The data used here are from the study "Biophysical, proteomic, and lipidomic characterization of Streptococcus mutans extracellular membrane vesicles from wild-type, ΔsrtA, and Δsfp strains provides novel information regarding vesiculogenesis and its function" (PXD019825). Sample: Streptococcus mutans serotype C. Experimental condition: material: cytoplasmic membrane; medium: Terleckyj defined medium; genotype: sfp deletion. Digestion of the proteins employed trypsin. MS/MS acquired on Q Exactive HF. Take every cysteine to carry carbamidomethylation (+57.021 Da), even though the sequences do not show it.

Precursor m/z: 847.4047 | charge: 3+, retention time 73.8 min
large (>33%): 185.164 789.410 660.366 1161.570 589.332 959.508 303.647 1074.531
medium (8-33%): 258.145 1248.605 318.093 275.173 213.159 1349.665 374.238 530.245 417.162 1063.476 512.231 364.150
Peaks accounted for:
275.173,y2 +QK
374.238,y3 +V
589.332,y5 +SQ
660.366,y6 +A
789.410,y7 +E
959.508,y9 +GL
1074.531,y10 +N(+0.98)
1161.570,y11 +S
1248.605,y12 +S
1349.665,y13 +T
213.159,b2 +LV
530.245,b5 +SDD
1063.476,b10
258.145,y2-NH3
512.231,b5-H2O
185.164,a2
318.093,int. SDD
364.150,int. YEA
417.162,int. VSDD
Proposed peptide: LVSDDVYEAAQTSSN(+0.98)GLEASQVQK
Confidence: 0.99
Alternative assignments: none
PTMs: deamidation on N15
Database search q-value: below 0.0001
Source protein: Cation-transporting P-type ATPase (IGS65_000915, A0AAX1K2Q8)
Organism: Streptococcus mutans
Order taken from the database: L1-V2, S3-D5, V6-A10, G16-L17, S20-Q21, Q23-K24